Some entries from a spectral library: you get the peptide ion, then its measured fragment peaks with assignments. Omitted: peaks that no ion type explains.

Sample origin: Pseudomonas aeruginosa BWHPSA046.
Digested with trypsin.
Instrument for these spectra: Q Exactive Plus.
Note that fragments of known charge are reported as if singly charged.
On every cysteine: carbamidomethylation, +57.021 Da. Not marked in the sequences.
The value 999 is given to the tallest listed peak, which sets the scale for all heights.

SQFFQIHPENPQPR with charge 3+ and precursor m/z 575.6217
120.081	999	immonium F
158.092	106	y1-NH3
175.119	599	y1
199.072	102	b2-NH3
216.098	344	b2
272.172	183	y2
487.750	89	y8++
497.283	79	y4
681.848	78	y11++
837.428	776	y7
974.478	222	y8
1509.768	188	y12
Confidence in the match: firm, 99%

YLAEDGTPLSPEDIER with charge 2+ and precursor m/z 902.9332
136.076	105	immonium Y
171.113	33	int. TP-CO
175.119	60	y1
199.107	60	int. TP
201.087	24	int. AE
227.103	36	int. PE
249.159	149	a2
274.102	14	int. DGT
277.154	148	b2
316.114	24	int. AED
348.192	51	b3
417.248	54	y3
477.240	17	b4
528.271	20	y9++
532.277	24	y4
732.313	25	b7-H2O
758.369	187	y6
845.399	180	y7
958.478	22	y8
1038.505	21	y9-NH3
1055.536	999	y9
1156.585	30	y10
1213.606	159	y11
1310.617	12	y12-H2O
1328.628	94	y12
1457.668	70	y13
1528.707	100	y14
Confidence in the match: firm, 99%